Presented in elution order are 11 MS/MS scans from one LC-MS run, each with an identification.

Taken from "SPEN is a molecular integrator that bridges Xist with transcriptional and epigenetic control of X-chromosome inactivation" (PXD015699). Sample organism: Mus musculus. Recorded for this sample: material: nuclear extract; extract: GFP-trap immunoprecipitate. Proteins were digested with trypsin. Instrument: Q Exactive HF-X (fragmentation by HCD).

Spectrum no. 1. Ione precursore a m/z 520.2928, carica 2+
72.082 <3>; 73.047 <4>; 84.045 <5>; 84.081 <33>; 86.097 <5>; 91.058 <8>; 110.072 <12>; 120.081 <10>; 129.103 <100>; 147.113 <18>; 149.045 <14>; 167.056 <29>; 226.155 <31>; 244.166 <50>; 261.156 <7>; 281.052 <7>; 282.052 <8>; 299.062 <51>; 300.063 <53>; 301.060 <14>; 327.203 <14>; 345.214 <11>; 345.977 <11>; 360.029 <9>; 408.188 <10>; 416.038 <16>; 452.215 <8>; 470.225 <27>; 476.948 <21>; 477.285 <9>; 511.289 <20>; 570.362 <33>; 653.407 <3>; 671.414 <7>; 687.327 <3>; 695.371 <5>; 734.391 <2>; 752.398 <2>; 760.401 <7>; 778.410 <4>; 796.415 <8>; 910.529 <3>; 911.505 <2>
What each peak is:
  147.113 y1
  244.166 y2
  345.214 y3
  570.362 y5
  671.414 y6
  470.225 b4
  695.371 b6
  796.415 b7
  129.103 y1-H2O
  226.155 y2-H2O
  327.203 y3-H2O
  910.529 y8-H2O
  452.215 b4-H2O
  778.410 b7-H2O
  84.045 a1
  511.289 precursor-H2O++
  84.081 imm(K-NH3)
First choice: (pyro)-QEKTPKTPK [very high]
Modifications: cyclisation to pyroglutamate on the N-terminus

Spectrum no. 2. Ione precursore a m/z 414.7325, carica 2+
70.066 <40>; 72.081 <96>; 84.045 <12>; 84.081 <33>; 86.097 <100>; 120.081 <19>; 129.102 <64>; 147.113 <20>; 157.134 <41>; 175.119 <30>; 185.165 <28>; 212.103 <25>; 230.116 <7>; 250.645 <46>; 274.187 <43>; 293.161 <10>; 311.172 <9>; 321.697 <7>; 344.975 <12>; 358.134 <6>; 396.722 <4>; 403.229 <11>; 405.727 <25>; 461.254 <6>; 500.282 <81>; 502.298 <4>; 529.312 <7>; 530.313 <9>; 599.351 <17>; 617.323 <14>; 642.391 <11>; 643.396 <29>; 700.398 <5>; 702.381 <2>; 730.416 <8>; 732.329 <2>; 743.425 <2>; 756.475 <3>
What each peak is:
  175.119 y1
  274.187 y2
  403.229 y3
  500.282 y4
  250.645 y4++
  599.351 y5
  700.398 y6
  230.116 b2
  212.103 b2-H2O
  311.172 b3-H2O
  405.727 precursor-H2O++
  70.066 imm(P)
  72.081 imm(V)
  84.045 imm(E-H2O)
First choice: QTVPEVR [very high]
Modifications: none

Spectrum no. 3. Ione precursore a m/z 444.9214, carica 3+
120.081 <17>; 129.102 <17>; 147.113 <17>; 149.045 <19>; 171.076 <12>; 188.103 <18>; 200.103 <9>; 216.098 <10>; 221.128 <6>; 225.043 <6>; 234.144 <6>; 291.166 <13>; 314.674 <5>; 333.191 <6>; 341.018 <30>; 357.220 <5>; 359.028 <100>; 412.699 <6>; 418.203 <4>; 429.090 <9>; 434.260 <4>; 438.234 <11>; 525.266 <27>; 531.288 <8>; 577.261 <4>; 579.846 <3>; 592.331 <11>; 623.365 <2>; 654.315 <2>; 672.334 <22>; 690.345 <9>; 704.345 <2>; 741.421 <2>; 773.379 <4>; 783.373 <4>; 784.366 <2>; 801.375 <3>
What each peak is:
  147.113 y1
  434.260 y4
  592.331 y6
  579.846 y11++
  623.365 y12++
  418.203 b4
  531.288 b5
  314.674 b6++
  741.421 b7
  129.102 y1-H2O
First choice: SSSRLPLSASSLK [high]
Modifications: none
Probably co-isolated: NTFSFGSK, charge 2, m/z 444.22; its peaks: b2 216.098, y2 234.144, y3 291.166, y4 438.234, y5 525.266, y6 672.334, y7 773.379

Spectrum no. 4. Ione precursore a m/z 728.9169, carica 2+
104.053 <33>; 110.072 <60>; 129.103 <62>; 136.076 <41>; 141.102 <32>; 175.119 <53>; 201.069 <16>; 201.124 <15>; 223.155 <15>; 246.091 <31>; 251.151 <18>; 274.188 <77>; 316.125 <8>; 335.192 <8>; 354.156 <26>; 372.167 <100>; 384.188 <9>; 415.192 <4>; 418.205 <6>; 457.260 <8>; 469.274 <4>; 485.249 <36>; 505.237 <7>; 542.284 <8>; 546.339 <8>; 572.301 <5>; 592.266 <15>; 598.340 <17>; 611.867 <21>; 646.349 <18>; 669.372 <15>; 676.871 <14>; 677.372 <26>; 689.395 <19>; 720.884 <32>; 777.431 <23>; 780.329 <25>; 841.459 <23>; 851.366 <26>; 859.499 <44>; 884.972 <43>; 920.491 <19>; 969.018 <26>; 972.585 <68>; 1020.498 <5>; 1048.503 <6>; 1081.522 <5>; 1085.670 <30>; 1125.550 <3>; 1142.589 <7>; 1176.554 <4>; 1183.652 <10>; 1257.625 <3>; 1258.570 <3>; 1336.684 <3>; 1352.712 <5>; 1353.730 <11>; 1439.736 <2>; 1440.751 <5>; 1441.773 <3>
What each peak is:
  175.119 y1
  274.188 y2
  689.395 y6
  859.499 y8
  972.585 y9
  1085.670 y10
  611.867 y11++
  372.167 b3
  485.249 b4
  598.340 b5
  669.372 b6
  335.192 b6++
  1183.652 b11
  354.156 b3-H2O
  457.260 a4
  223.155 internal HI-CO
  251.151 internal HI
  110.072 imm(H)
First choice: SFHILAVATKDVR [very high]
Modifications: none

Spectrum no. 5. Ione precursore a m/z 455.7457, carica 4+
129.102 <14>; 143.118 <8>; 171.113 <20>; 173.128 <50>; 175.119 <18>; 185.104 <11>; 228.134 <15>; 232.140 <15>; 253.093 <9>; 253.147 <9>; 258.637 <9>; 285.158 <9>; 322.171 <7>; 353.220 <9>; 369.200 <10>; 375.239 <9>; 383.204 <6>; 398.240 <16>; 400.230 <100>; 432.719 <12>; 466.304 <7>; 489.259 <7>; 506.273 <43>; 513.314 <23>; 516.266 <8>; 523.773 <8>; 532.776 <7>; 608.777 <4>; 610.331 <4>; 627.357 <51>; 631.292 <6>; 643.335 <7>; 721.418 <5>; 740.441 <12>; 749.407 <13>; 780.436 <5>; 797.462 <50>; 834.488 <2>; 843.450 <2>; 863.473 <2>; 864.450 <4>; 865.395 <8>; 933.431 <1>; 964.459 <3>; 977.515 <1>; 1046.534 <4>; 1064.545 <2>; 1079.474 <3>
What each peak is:
  175.119 y1
  375.239 y3
  506.273 y4
  643.335 y5
  322.171 y5++
  843.450 y7
  253.093 b2
  749.407 b6
  432.719 b7++
  977.515 b8
  489.259 b8++
  1064.545 b9
  532.776 b9++
  1046.534 b9-H2O
  523.773 b9-H2O++
First choice: HDRIVQDLSLHMSLR [very high]
Modifications: none
Probably co-isolated: LGLNLPAGR, charge 2, m/z 455.78; its peaks: b2 171.113, y2 232.140, b4 398.240, y4 400.230, y5 513.314, y6 627.357, y7 740.441, y8 797.462

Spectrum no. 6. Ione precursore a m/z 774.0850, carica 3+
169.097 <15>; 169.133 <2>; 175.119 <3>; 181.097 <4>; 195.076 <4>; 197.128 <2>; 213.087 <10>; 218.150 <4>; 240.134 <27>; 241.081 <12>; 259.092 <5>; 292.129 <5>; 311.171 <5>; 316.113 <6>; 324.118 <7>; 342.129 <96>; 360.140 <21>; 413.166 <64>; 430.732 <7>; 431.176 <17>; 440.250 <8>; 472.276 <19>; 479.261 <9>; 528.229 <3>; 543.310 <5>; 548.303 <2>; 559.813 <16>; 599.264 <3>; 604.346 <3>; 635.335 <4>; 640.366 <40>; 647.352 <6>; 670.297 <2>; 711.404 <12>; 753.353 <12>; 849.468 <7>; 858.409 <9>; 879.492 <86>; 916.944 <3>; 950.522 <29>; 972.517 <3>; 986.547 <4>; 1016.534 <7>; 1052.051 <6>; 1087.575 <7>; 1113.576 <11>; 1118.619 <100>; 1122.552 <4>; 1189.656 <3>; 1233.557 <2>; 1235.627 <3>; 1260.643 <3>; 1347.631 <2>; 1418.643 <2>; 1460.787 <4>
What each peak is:
  218.150 y2
  430.732 y9++
  1122.552 y11
  1235.627 y12
  986.547 b9
  543.310 b10++
  1460.787 b13
  1016.534 b19++
  1052.051 b20++
  1087.575 b21++
  197.128 b2-H2O
First choice: LTSRQPVGFVIFDSRAGAEAAK [high]
Modifications: none

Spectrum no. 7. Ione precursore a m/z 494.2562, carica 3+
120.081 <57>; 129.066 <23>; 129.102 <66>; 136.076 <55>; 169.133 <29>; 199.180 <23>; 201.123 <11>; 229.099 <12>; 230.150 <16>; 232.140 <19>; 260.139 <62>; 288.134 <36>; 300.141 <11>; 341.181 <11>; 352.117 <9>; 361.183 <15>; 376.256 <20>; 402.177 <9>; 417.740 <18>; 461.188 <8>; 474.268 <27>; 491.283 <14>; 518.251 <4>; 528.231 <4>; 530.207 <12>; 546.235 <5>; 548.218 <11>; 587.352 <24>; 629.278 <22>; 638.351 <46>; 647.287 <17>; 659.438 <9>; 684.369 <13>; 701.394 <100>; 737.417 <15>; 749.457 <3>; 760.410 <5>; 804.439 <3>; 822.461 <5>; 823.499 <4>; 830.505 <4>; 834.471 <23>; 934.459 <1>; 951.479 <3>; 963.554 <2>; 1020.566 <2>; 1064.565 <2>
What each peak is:
  376.256 y3
  491.283 y4
  638.351 y5
  737.417 y6
  834.471 y7
  417.740 y7++
  1020.566 y9
  461.188 b4
  548.218 b5
  647.287 b6
  129.102 y1-H2O
  530.207 b5-H2O
  629.278 b6-H2O
  120.081 imm(F)
First choice: TPMMSVPVFDTKK [very high]
Modifications: none
Probably co-isolated: TWNLIEGR, charge 2, m/z 494.76; its peaks: y2 232.140, b2 288.134, y3 361.183, b3 402.177, y4 474.268, y5 587.352, y6 701.394

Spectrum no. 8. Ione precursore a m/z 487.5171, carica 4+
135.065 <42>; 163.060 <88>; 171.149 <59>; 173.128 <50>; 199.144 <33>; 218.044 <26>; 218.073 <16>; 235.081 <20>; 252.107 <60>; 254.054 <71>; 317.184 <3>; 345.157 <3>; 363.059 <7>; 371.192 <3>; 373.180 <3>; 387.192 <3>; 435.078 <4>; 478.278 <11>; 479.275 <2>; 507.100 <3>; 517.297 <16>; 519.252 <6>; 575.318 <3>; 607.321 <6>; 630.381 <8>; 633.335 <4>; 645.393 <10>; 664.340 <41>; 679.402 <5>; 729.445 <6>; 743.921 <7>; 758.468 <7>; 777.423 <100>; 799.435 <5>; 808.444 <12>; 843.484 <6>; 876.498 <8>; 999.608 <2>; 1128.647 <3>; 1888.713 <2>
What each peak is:
  517.297 y4
  645.393 y5
  758.468 y6
  999.608 y8
  1128.647 y9
  679.402 y11++
  743.921 y12++
  808.444 y13++
  387.192 y3-NH3
  799.435 y13-H2O++
First choice: MSLEETKEQILKLQEK [high]
Modifications: none

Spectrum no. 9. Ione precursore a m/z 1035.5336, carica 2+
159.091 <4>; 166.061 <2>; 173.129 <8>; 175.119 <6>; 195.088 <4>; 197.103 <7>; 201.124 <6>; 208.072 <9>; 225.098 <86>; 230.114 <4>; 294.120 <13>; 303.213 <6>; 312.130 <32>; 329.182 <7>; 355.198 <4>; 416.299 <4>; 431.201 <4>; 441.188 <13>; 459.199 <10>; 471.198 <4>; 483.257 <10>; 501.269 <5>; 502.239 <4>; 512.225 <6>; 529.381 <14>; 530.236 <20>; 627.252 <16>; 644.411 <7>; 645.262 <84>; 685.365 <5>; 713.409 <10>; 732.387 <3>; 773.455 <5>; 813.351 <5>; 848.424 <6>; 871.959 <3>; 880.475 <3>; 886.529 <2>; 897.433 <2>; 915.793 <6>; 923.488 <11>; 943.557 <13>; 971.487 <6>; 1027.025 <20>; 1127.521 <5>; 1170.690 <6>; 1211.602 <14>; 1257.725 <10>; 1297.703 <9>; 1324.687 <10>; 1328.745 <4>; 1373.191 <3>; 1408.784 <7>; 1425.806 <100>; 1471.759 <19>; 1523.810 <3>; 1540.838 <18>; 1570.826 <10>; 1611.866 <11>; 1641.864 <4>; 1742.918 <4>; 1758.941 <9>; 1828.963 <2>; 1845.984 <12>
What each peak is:
  303.213 y2
  416.299 y3
  529.381 y4
  644.411 y5
  773.455 y6
  886.529 y7
  943.557 y8
  1170.690 y10
  1257.725 y11
  1328.745 y12
  1425.806 y13
  713.409 y13++
  1540.838 y14
  1611.866 y15
  1758.941 y16
  1845.984 y17
  923.488 y17++
  225.098 b2
  312.130 b3
  459.199 b4
  530.236 b5
  645.262 b6
  813.351 b8
  1127.521 b11
  1408.784 y13-NH3
  1523.810 y14-NH3
  1828.963 y17-NH3
  294.120 b3-H2O
  441.188 b4-H2O
  512.225 b5-H2O
  627.252 b6-H2O
  197.103 a2
  431.201 a4
  502.239 a5
  1027.025 precursor-NH3++
  483.257 internal PASNL
First choice: SHSFADPASNLGLEDIIRK [very high]
Modifications: none

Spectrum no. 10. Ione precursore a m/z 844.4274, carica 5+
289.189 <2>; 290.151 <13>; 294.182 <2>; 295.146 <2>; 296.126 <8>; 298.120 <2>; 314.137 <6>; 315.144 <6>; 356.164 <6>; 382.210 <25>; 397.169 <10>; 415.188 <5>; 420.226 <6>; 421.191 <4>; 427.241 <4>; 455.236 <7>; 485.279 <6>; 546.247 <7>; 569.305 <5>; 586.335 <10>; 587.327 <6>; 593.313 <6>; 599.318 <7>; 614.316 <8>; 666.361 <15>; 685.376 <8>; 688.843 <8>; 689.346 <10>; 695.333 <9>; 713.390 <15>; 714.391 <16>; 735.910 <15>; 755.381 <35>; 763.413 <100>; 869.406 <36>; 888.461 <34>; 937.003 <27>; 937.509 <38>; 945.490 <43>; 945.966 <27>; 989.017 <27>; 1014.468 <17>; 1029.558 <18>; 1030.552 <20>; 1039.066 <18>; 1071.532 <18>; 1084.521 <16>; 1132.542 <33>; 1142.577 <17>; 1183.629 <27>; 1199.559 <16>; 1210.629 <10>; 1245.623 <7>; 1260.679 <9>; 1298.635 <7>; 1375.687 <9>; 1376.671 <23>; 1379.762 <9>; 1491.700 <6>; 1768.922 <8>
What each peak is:
  420.226 y3
  755.381 y6
  1071.532 y9
  1142.577 y10
  1376.671 y12
  688.843 y12++
  1491.700 y13
  1132.542 y21++
  485.279 b4
  614.316 b5
  713.390 b6
  763.413 b13++
  937.509 b8-H2O
  296.126 internal PSE-H2O
  314.137 internal PSE
  415.188 internal PSET
  689.346 y12++ 13C
First choice: KDLQEVIELTKDLLSTQPSETLASSDSFASTQPTHSWK [high]
Modifications: none

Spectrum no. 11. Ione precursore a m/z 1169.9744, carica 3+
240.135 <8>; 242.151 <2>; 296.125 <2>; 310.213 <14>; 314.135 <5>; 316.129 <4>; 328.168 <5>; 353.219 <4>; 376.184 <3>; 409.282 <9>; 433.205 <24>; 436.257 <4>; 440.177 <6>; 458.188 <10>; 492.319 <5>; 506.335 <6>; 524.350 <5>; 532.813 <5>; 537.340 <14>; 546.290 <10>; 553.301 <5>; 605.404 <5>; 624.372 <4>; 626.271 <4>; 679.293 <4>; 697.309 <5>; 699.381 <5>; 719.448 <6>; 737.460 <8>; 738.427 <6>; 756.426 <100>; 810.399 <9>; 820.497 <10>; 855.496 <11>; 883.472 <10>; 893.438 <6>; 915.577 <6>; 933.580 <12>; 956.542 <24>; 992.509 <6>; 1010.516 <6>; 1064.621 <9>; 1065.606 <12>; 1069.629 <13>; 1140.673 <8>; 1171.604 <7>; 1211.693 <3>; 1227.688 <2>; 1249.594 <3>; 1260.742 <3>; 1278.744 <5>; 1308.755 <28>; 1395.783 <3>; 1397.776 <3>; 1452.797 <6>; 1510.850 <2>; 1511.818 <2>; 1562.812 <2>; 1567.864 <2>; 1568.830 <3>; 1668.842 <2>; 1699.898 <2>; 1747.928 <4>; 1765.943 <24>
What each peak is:
  376.184 y4
  433.205 y5
  546.290 y6
  756.426 y8
  855.496 y9
  956.542 y10
  1069.629 y11
  1140.673 y12
  1211.693 y13
  1308.755 y14
  1395.783 y15
  1452.797 y16
  1765.943 y19
  883.472 y19++
  524.350 b5
  1278.744 b12
  1747.928 y19-H2O
  506.335 b5-H2O
  605.404 b6-H2O
  820.497 b8-H2O
  933.580 b9-H2O
  1260.742 b12-H2O
  240.135 internal PAA
  296.125 internal PTD-H2O
  310.213 internal PLV
  314.135 internal PTD
  328.168 internal PMV
  353.219 internal PAAI
  409.282 internal PLVV
  458.188 internal PTDGS
  537.340 internal PLVVQ
  553.301 internal PLIGGD
  624.372 internal PLVVQS
First choice: TIPLVVQSLPMVYTSLPTDGSPAAITVPLIGGDGK [high]
Modifications: none